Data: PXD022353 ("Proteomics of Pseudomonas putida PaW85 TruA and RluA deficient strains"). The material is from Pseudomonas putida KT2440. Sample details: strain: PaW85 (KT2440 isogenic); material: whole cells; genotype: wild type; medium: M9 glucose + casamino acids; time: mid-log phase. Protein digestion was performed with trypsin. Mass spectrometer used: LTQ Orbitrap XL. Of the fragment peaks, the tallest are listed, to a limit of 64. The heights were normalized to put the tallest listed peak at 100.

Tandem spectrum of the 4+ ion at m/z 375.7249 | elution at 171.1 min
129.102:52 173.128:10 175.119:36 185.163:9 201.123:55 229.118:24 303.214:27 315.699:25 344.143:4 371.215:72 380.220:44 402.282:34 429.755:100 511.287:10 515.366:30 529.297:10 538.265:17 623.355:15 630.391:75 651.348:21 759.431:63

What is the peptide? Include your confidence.
* AKLESLVEDLVKR	99%

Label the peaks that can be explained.
173.128: internal SL-CO; 175.119: y(1); 201.123: internal SL; 229.118: internal VE; 303.214: y(2); 315.699: y(5)++; 344.143: internal VED; 371.215: y(6)-H2O++; 380.220: y(6)++; 402.282: y(3); 429.755: y(7)++; 511.287: b(5)-H2O; 515.366: y(4); 529.297: b(5); 630.391: y(5); 759.431: y(6)

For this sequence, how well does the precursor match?
Calculated m/z: 375.7252; error: -0.9 ppm.

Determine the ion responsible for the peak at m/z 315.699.
m/z 315.699: y(5)++, the last 5 residues (DLVKR), charge 2+.